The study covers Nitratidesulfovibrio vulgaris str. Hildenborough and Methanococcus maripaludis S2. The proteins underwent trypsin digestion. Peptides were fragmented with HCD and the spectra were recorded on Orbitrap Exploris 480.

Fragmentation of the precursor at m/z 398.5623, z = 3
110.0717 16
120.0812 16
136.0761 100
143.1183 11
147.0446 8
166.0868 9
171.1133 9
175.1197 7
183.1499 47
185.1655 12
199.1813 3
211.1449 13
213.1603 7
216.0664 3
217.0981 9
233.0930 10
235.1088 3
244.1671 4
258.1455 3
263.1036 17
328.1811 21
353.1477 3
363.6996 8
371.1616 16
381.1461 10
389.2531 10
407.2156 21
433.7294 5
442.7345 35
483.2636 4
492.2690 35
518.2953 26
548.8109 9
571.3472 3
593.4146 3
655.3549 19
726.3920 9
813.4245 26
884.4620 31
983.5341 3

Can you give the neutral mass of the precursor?
Result 1192.665 Da; calc: (m/z − 1.00728) × 3.

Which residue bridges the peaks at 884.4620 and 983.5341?
Between the peaks lies a gap of 99.0721, matching valine (V), for which the residue mass is 99.0684.

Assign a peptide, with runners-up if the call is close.
PIVASAHETIR (secure, 99%)

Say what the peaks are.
{"110.0717": "Imm-H", "143.1183": "int(VA-CO)", "171.1133": "int(VA)", "175.1197": "y1", "183.1499": "a2", "185.1655": "int(IV-CO)", "211.1449": "b2", "213.1603": "int(IV)", "258.1455": "int(VAS)", "328.1811": "y5++", "363.6996": "y6++", "389.2531": "y3", "407.2156": "y7++", "433.7294": "y8-H2O++", "442.7345": "y8++", "483.2636": "y9-H2O++", "492.2690": "y9++", "518.2953": "y4", "548.8109": "y10++", "655.3549": "y5", "726.3920": "y6", "813.4245": "y7", "884.4620": "y8", "983.5341": "y9"}

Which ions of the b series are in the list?
b2.

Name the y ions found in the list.
y1, y3, y4, y5, y6, y7, y8, y9 and y10.

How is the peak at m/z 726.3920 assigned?
For m/z 726.3920, the assignment is y6: the last 6 residues (AHETIR), charge 1+.